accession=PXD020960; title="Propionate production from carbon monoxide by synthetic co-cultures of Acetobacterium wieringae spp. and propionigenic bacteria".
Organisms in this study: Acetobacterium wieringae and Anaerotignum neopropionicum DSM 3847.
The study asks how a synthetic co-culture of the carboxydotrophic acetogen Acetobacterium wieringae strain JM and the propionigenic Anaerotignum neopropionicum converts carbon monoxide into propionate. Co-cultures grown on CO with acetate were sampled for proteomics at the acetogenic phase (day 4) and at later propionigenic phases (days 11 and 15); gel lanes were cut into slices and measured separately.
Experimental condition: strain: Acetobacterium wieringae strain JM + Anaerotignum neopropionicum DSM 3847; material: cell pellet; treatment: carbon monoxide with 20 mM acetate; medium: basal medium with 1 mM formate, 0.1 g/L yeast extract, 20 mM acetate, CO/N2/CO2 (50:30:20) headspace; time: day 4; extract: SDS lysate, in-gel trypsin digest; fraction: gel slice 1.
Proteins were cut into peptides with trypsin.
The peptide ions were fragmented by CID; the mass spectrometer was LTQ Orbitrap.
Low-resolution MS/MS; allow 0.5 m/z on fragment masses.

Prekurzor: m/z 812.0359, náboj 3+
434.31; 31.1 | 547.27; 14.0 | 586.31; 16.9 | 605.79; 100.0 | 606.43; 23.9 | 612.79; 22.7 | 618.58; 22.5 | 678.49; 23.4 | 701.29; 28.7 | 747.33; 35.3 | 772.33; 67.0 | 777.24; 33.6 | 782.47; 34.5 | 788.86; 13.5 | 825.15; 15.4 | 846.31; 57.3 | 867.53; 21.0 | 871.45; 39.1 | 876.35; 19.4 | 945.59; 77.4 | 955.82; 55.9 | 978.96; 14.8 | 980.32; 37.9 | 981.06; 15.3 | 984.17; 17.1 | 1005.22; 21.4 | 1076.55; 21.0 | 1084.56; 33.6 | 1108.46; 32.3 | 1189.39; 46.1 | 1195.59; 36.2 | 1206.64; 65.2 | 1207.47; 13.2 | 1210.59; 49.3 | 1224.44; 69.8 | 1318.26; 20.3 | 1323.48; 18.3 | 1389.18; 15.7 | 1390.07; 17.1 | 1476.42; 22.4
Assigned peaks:
mz,ion
586.31,y4+
701.29,y5+ +D
772.33,y6+ +A
871.45,y7+ +V
1210.59,y10+ +PEI
605.79,y10++
777.24,y13++ +DKV
1224.44,b10+
612.79,b10++
782.47,b13++ +PEI
867.53,b15++ +VA
980.32,y16++ or b8-NH3+
Top candidate: EAC(cam)NPFYDKVPEIVADYM(ox)EK, 90%
Formula: C108H160N24O36S2 | Calculated monoisotopic mass: 2433.0869 Da | Explained intensity: 39% | Cleavages seen: 6 of 19 | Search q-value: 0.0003 | Protein's organism: Acetobacterium wieringae | Order not fixed by the main ion series: E1-Y7, D8-V10, P11-I13, Y17-K20